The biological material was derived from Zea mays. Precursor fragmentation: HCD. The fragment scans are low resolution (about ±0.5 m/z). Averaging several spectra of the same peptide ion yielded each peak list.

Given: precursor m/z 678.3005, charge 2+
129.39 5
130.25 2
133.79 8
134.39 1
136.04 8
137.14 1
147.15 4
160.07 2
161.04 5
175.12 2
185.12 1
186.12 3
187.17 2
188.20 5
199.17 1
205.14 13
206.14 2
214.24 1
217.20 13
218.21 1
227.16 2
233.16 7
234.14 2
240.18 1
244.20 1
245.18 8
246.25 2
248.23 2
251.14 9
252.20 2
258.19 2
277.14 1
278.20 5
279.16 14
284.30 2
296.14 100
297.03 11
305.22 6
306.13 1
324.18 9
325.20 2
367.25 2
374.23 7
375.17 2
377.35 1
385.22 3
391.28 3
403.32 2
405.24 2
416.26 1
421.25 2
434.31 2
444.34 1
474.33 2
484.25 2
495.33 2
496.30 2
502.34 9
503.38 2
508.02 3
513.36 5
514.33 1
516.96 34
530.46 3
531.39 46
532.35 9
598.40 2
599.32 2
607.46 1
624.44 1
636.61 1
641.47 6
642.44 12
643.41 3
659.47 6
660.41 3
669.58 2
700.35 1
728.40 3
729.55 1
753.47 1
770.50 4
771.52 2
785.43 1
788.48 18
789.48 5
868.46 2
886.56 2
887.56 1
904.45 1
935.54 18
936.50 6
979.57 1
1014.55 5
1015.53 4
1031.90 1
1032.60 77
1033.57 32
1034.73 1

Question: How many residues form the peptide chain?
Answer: Length: 11 residues.

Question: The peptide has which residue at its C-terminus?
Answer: Lysine [K].

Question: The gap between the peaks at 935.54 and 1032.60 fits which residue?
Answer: Gap 97.06: proline (P), residue mass 97.05.

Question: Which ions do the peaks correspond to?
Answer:
147.15  y1 +K
305.22  y3 +GT
531.39  y5 +PE
659.47  y6 +Q
788.48  y7 +E
935.54  y8 +F
1032.60  y9 +P
516.96  y9++
324.18  b2 +C[Carbamidomethyl]Y
421.25  b3 +P
513.36  y5-H2O
641.47  y6-H2O
642.44  y6-NH3
770.50  y7-H2O
1014.55  y9-H2O
296.14  a2
136.04  Y immonium
532.35  y5 isotope
643.41  y6-NH3 isotope
660.41  y6 isotope
771.52  y7-H2O isotope
789.48  y7 isotope
936.50  y8 isotope
1033.57  y9 isotope

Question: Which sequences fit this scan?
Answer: C[Carbamidomethyl]YPFEQPEGTK (99%)

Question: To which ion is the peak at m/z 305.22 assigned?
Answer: The peak at m/z 305.22 is assigned to y3, which represents the last 3 residues (GTK), charge 1+.